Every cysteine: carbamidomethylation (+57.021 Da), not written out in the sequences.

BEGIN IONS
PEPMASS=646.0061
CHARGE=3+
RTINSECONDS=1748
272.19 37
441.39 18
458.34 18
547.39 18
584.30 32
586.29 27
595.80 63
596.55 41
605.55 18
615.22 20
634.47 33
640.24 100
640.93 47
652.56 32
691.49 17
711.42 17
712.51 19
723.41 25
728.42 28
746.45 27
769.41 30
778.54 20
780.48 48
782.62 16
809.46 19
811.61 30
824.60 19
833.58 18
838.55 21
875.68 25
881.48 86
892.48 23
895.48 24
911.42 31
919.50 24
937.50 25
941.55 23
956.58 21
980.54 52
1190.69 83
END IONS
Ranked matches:
1. EGKGNFLPIVTGHQGEPR - almost certain, 99%
Modified residues: none | Elemental formula: C85H134N26O26 | Calculated mass: 1934.9963 Da | Precursor error: +0.1 ppm | Matched intensity: 60% | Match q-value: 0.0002 | Observed mass: 1934.996 Da
Marked peaks:
272.19 y2
441.39 y8²⁺
458.34 y4
547.39 y10²⁺
584.30 y16³⁺
586.29 y5
595.80 y11²⁺
640.24 parent-H2O³⁺
652.56 y12²⁺
723.41 y6
728.42 b7-H2O
746.45 b7
780.48 y7
811.61 y15²⁺
875.68 y16²⁺
881.48 y8
956.58 b9
980.54 y9
1190.69 y11

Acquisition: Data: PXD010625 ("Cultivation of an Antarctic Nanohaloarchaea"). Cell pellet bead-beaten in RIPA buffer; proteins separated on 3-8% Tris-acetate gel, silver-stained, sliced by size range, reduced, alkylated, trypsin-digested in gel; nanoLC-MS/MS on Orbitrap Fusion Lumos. Cleavage enzyme: trypsin. Instrument = Orbitrap Fusion Lumos. Fragment m/z values are accurate only to about 0.5.